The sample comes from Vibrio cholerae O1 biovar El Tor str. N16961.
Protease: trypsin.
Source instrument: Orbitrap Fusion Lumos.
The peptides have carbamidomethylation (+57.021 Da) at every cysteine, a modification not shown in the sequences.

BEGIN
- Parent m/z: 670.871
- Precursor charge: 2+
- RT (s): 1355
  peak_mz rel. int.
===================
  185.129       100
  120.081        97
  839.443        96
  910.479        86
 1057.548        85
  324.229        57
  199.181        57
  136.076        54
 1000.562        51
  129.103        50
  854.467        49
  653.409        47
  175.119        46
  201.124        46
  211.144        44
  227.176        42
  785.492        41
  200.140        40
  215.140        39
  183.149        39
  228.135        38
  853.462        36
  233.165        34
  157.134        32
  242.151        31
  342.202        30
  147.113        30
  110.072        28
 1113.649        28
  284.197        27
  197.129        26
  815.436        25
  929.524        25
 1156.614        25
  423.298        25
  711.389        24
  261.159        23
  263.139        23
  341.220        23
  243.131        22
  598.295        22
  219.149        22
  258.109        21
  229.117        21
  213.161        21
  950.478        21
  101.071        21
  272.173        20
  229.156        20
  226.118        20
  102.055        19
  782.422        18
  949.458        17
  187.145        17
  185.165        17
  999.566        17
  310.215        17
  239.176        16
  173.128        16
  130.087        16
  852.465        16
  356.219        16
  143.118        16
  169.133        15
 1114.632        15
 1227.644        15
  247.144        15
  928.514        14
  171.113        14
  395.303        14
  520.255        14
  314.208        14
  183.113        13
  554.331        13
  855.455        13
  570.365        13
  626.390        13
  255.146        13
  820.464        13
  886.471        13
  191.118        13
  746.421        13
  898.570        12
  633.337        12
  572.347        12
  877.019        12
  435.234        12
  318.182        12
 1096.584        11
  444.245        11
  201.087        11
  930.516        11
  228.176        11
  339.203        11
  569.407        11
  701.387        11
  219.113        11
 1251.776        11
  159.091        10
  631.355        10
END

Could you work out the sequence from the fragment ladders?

The uncharged mass of the precursor at m/z 670.871 (2+) is 1339.727 Da.

y-ion ladder, read starting at the C-terminus, from H2O plus a proton (19.018):
y1 175.119: +156.101 = R
y2 272.173: +97.054 = P
y3 435.234: +163.061 = Y
y4 598.295: +163.061 = Y
y5 711.389: +113.094 = L/I
y6 782.422: +71.033 = A
y7 839.443: +57.021 = G
y8 910.479: +71.036 = A
y9 1057.548: +147.069 = F
y10 1156.614: +99.066 = V
y11 1227.644: +71.030 = A
Step from the final y ion to the whole peptide (MH+): 113.09 = L/I

b-ion ladder, read starting at the N-terminus, from a single proton (1.007):
b2 185.129: +184.122 = perhaps A + L/I (order unknown)
b3 284.197: +99.068 = V

Assigned peptide IAVFAGALYYPR, theoretical mass 1339.729 Da. These steps cannot tell L from I.

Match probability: 0.99
Peak annotations: immonium F at 120.08 | immonium Y at 136.08 | a2 at 157.13 | y1 at 175.12 | b2 at 185.13 | internal-GAL at 242.15 | y2-NH3 at 255.15 | y2 at 272.17 | b3 at 284.20 | internal-AVF at 318.18 | y3 at 435.23 | y4 at 598.30 | y5 at 711.39 | y6 at 782.42 | y7 at 839.44 | y8 at 910.48 | y9 at 1057.55 | y10 at 1156.61 | y11 at 1227.64